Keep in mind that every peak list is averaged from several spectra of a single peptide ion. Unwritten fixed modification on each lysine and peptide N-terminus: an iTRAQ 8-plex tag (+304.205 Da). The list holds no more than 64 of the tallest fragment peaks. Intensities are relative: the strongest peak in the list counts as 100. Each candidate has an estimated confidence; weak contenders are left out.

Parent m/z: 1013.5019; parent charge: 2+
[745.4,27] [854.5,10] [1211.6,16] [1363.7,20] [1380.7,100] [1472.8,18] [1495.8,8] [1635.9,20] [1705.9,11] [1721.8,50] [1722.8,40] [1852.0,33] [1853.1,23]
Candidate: SYANNNELAVMPQDR 90%
Mods: only the fixed ones; Calculated mass: 2024.9892 Da; Matched intensity: 57%; Bond coverage: 4 of 14
Ion assignments:
* 745.4 = y6
* 854.5 = b5
* 1363.7 = b10-NH3
* 1380.7 = b10
* 1852.0 = b14
* 1853.1 = b14 13C

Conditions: Species: Arabidopsis thaliana. Ion dissociation was performed by CID. Low-resolution MS/MS; allow 0.5 m/z on fragment masses.